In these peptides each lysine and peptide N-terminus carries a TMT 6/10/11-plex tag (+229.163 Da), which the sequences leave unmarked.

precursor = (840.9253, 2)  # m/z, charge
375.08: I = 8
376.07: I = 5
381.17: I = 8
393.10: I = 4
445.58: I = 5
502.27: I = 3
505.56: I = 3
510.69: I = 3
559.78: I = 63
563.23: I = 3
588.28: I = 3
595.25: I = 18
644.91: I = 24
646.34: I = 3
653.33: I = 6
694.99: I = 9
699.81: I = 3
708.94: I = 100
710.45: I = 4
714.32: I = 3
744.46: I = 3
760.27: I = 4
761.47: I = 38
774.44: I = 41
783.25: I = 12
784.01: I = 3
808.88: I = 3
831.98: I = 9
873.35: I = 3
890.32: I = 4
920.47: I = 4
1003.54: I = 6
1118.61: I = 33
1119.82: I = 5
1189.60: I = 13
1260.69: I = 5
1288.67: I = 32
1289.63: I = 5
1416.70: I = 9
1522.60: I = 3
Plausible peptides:
  RFLDELDAVQMD, probability 99%
Elemental formula: C70[13C]4H118N17[15N]O24S
Calculated monoisotopic mass: 1679.8392 Da
Precursor error: -1.9 ppm
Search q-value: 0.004
Protein: DNA-directed RNA polymerases I and III subunit RPAC1 (POLR1C, O15160)
Residues: 335-346
Observed mass: 1679.836 Da
What each peak is: 708.94: b10^2+; 559.78: b7^2+; 774.44: b11^2+; 761.47: b4; 1118.61: b7; 1288.67: b9; 644.91: b9^2+; 595.25: b8^2+; 1189.60: b8; 831.98: parent-H2O^2+; 1416.70: b10; 375.08: y3-H2O; 1003.54: b6; 1260.69: a9; 1289.63: b9 M+1; 393.10: y3; 890.32: b5; 920.47: y8; 646.34: b3; 873.35: b5-NH3; 563.23: y5; 502.27: b6^2+; 744.46: b4-NH3

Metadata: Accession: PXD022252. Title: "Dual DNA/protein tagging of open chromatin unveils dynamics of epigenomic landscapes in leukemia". Sampled organism(s): Homo sapiens. Conditions of this sample: material: nuclear lysate; extract: streptavidin enrichment of biotin-tagged chromatin proteins. Proteins were cut into peptides with trypsin. Fragmentation by CID; spectra measured on LTQ Orbitrap. Fragment masses are of low resolution, good to about 0.5 m/z.